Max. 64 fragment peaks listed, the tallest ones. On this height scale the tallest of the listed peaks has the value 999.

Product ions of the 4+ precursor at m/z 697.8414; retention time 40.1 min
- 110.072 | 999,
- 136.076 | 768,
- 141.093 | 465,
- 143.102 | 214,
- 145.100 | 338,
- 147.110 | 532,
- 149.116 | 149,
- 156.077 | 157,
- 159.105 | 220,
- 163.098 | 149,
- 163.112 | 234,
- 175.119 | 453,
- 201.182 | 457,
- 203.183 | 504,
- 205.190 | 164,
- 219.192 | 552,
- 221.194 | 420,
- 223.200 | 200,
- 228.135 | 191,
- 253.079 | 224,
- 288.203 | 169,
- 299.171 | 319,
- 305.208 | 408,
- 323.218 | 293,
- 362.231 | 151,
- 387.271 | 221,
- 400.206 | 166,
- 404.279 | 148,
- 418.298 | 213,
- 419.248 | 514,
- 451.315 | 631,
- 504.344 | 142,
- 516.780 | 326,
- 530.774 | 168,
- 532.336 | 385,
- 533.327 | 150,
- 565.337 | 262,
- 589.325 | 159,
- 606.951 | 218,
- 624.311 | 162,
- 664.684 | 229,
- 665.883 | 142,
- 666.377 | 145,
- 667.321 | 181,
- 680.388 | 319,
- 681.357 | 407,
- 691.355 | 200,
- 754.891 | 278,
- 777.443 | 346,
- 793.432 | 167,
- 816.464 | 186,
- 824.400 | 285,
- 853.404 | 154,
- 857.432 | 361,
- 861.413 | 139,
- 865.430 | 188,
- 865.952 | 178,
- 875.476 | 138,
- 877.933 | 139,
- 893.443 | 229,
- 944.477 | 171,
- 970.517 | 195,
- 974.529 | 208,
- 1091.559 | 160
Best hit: [iTRAQ8plex]-M[Oxidation]LYELPPLDM[Oxidation]GSC[Carbamidomethyl]DQHNK[iTRAQ8plex]
Estimated confidence: fairly confident, 90%
Mods: an iTRAQ 8-plex tag on the N-terminus, oxidation on M1, oxidation on M10, carbamidomethylation on C13 and an iTRAQ 8-plex tag on K18; Molecular formula: C105[13C]14H190N30[15N]2O38S3; Matched intensity: 21%; Bonds covered: 5 of 17; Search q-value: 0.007; Source protein: Uncharacterized protein (C7M84_022160, A0A3R7PF32); Protein positions: 57-74; Taxon: Penaeus vannamei; Precursor neutral mass: 2787.336 Da
Annotation:
110.072	imm(H)
136.076	imm(Y)
451.315	y1
857.432	b4
565.337	b2
606.951	y13^3+
970.517	b5
793.432	b4-64
861.413	y12^2+

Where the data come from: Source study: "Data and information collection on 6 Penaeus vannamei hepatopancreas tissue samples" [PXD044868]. Derived from Penaeus vannamei. Experimental condition: material: hepatopancreas; treatment: white spot syndrome virus infection; time: 12 h post infection. Peptides were produced with trypsin as the protease. Recorded on Q Exactive HF.